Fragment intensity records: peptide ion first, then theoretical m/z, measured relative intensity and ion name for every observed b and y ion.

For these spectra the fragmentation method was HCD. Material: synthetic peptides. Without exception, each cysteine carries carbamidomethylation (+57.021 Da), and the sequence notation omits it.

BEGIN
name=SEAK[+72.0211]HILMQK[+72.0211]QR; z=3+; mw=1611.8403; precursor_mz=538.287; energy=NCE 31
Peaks
175.119;100 "y1+"
217.082;73 "b2+"
252.150;4 "y3++"
288.119;5 "b3+"
303.178;54 "y2+"
313.151;6 "b5++"
369.693;5 "b6++"
438.242;13 "y6++"
488.235;2 "b4+"
503.294;59 "y3+"
563.313;60 "y8++"
625.294;16 "b5+"
631.352;57 "y4+"
655.842;4 "b10++"
663.372;18 "y9++"
698.890;28 "y10++"
738.378;18 "b6+"
762.393;66 "y5+"
763.411;18 "y11++"
851.462;16 "b7+"
875.477;67 "y6+"
982.503;2 "b8+"
988.561;30 "y7+"
1110.561;2 "b9+"
END

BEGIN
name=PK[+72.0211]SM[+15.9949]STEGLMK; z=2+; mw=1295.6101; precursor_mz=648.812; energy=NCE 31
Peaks
147.113;89 "y1+"
278.153;53 "y2+"
289.154;1 "y5++"
298.176;100 "b2+"
383.194;6 "y7++"
385.208;27 "b3+"
391.237;14 "y3+"
425.187;5 "b7++"
448.259;28 "y4+"
532.244;11 "b4+"
577.301;18 "y5+"
600.286;17 "y10++"
619.276;6 "b5+"
678.349;5 "y6+"
765.381;17 "y7+"
849.366;7 "b7+"
906.387;21 "b8+"
912.417;10 "y8+"
999.449;56 "y9+"
1019.471;12 "b9+"
1150.512;1 "b10+"
1199.565;14 "y10+"
END

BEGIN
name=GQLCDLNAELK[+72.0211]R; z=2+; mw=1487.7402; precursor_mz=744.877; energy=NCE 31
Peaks
175.119;67 "y1+"
186.087;100 "b2+"
299.171;15 "b3+"
375.235;19 "y2+"
459.202;12 "b4+"
488.319;11 "y3+"
574.229;1 "b5+"
617.362;10 "y4+"
688.399;23 "y5+"
802.442;27 "y6+"
872.393;2 "b8+"
915.526;16 "y7+"
1030.553;18 "y8+"
1114.520;1 "b10+"
END

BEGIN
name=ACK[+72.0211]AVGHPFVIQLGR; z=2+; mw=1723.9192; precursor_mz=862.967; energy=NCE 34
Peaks
175.119;21 "y1+"
232.140;5 "y2+"
345.224;5 "y3+"
465.282;3 "y8++"
473.283;7 "y4+"
533.811;3 "y9++"
586.367;9 "y5+"
659.318;3 "b6+"
685.436;4 "y6+"
747.433;8 "y13++"
832.504;5 "y7+"
929.557;100 "y8+"
1066.616;17 "y9+"
1123.637;55 "y10+"
1222.705;22 "y11+"
1293.743;20 "y12+"
1493.859;6 "y13+"
END

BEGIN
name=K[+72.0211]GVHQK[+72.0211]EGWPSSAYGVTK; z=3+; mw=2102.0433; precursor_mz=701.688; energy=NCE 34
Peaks
147.113;20 "y1+"
248.160;18 "y2+"
258.145;8 "b2+"
347.229;4 "y3+"
357.213;4 "b3+"
404.250;15 "y4+"
411.727;7 "b6++"
455.237;34 "y9++"
476.248;9 "b7++"
494.272;10 "b4+"
504.759;12 "b8++"
567.314;12 "y5+"
597.799;7 "b9++"
622.331;18 "b5+"
638.351;9 "y6+"
646.325;5 "b10++"
725.383;26 "y7+"
812.415;36 "y8+"
822.447;16 "b6+"
909.468;100 "y9+"
951.489;17 "b7+"
1008.511;49 "b8+"
1095.547;3 "y10+"
1194.590;19 "b9+"
END

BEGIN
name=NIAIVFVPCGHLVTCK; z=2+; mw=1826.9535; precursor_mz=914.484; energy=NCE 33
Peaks
147.113;29 "y1+"
228.134;93 "b2+"
299.171;99 "b3+"
307.143;9 "y2+"
408.191;11 "y3+"
412.255;31 "b4+"
507.260;10 "y4+"
511.324;11 "b5+"
620.344;10 "y5+"
1071.507;100 "y9+"
1170.576;19 "y10+"
1317.644;20 "y11+"
1416.713;20 "y12+"
END

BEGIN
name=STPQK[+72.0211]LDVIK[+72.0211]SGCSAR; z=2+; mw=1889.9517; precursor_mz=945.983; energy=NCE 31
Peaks
175.119;100 "y1+"
189.087;1 "b2+"
246.156;82 "y2+"
286.140;24 "b3+"
550.240;2 "y5+"
582.788;12 "y10++"
614.314;4 "b5+"
727.398;14 "b6+"
842.425;10 "b7+"
1277.652;1 "y11+"
END

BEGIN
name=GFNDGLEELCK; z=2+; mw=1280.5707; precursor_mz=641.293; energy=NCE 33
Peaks
147.113;30 "y1+"
205.097;46 "b2+"
307.143;100 "y2+"
319.140;8 "b3+"
420.228;45 "y3+"
434.167;7 "b4+"
549.270;47 "y4+"
604.273;3 "b6+"
678.313;81 "y5+"
791.397;29 "y6+"
848.418;84 "y7+"
963.445;58 "y8+"
1077.488;57 "y9+"
END

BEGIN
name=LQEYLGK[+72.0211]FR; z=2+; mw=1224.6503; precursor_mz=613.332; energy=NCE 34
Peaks
175.119;16 "y1+"
242.150;36 "b2+"
322.187;6 "y2+"
346.708;2 "y5++"
371.193;13 "b3+"
522.303;5 "y3+"
534.256;2 "b4+"
579.325;48 "y4+"
692.409;35 "y5+"
704.361;4 "b6+"
855.472;47 "y6+"
984.515;100 "y7+"
1112.573;4 "y8+"
END